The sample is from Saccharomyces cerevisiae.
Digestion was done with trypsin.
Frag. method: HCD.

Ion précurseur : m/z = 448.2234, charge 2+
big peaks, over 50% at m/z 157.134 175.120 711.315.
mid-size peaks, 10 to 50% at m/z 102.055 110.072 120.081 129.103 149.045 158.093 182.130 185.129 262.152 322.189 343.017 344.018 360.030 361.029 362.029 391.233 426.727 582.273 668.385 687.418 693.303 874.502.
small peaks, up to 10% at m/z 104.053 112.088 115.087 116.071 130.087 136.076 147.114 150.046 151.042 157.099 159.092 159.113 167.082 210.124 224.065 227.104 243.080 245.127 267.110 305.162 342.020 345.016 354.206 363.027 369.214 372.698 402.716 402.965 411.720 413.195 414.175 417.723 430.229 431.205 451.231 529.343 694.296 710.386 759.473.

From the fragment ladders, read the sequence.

For the precursor at m/z 448.2234 in charge state 2+, the neutral mass is 894.432 Da.

y fragments, read from the C-terminus, starting with one water and one proton (19.018):
y1 175.120: +156.102 = R
y2 322.189: +147.069 = F
y3 451.231: +129.042 = E
y4 582.273: +131.042 = M
y5 711.315: +129.042 = E
Whole peptide (MH+) minus the last y ion: 184.12 = a mass that would fit A + L/I

These singly charged ions give only part of the sequence: {184.12}EMEFR.

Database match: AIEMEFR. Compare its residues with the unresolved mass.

AI weighs 184.121, for the gap of 184.12.
Whole peptide: calculated 894.427 Da, measured 894.432.

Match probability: 0.99
Annotation: a2 157.134, y5 711.315, y1 175.120, y2 322.189, y4 582.273, b2 185.129, imm F 120.081, y5-18 693.303, y1-17 158.093, imm E 102.055, imm R-17 112.088, imm M 104.053, y3 451.231, y2-17 305.162, y5-17 694.296